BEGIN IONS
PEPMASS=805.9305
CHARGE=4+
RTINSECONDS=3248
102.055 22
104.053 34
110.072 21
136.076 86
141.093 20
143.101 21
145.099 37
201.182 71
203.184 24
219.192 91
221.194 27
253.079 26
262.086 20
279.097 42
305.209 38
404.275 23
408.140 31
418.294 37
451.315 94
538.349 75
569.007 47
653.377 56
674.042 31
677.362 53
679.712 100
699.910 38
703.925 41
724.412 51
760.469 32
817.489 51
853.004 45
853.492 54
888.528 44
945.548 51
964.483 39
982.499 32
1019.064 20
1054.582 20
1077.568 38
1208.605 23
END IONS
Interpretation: (itraq8)-LGK(itraq8)LEQELNAANM(ox)AMEEADSK(itraq8)
Conf.: confident, 98%
Calculated mass: 3219.6883 Da
Matched intensity: 47%
Bond coverage: 14 of 20
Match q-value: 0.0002
Source protein: Putative myosin heavy chain, non-muscle-like (C7M84_023302, A0A3R7MQU7)
Protein positions: 811-831
Neutral mass: 3219.693 Da
Order not shown by the fragments: G2-E7
What each peak is: 451.315 y1 +K(itraq8); 538.349 y2 +S; 653.377 y3 +D; 724.412 y4 +A; 982.499 y6 +EE; 418.294 b1 +(itraq8)-L; 703.925 b7++; 760.469 b8++ +L; 817.489 b9++ +N; 853.004 b10++ +A; 888.528 b11++ +A; 945.548 b12++ +N; 1019.064 b13++ +M(ox); 1054.582 b14++ +A; 964.483 y6-H2O; 262.086 internal-NM(ox); 102.055 imm E; 104.053 imm M; 305.209 whole tag

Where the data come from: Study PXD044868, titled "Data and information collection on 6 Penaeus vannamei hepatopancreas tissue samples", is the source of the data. Taxonomy: Penaeus vannamei. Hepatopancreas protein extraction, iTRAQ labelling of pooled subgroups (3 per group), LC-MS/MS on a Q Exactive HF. Sample conditions: material: hepatopancreas; treatment: white spot syndrome virus infection; time: 12 h post infection. Enzyme used for proteolysis: trypsin. Note that the instrument was Q Exactive HF.